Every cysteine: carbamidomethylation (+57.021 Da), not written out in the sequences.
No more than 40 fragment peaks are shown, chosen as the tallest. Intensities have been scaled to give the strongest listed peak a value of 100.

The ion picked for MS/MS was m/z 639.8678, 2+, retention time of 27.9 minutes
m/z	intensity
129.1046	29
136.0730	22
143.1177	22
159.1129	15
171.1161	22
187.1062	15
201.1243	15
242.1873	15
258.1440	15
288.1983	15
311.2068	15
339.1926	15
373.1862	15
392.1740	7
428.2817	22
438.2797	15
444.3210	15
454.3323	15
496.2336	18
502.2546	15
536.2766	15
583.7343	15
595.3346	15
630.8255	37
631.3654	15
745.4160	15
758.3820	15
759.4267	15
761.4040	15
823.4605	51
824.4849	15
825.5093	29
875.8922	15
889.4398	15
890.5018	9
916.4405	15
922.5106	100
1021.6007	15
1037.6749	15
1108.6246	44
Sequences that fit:
#1 GLSVVDTYAILK | good
Mods: none; Elemental formula: C59H99N13O18; Precursor mass error: -1.6 ppm; Bonds covered: 5 of 11; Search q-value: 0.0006; Measured neutral mass: 1277.721 Da; Residues the ladder does not order: G1-L2, D6-Y8, A9-K12
Assignments:
mz,ion
444.3210,y_4
823.4605,y_7 +DTY
922.5106,y_8 +V
1021.6007,y_9 +V
1108.6246,y_10 +S
171.1161,b_2 +GL
258.1440,b_3 +S
129.1046,y_1-H2O
242.1873,y_2-H2O
438.2797,b_5-H2O
143.1177,a_2
631.3654,p-NH3++
201.1243,int LS
136.0730,immonium Y

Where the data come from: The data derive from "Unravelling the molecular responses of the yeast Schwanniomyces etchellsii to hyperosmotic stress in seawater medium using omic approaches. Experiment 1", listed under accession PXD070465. Schwanniomyces etchellsii was grown in freshwater-based (YPD) or seawater-based (SW-YPD) medium and sampled at different growth stages. Proteomes were compared to find molecular features behind its halotolerance. Sample conditions: organism: Schwanniomyces etchellsii; strain: CECT 11406; material: yeast cells. Proteins were cut into peptides with trypsin. The peptides were measured on TripleTOF 6600+.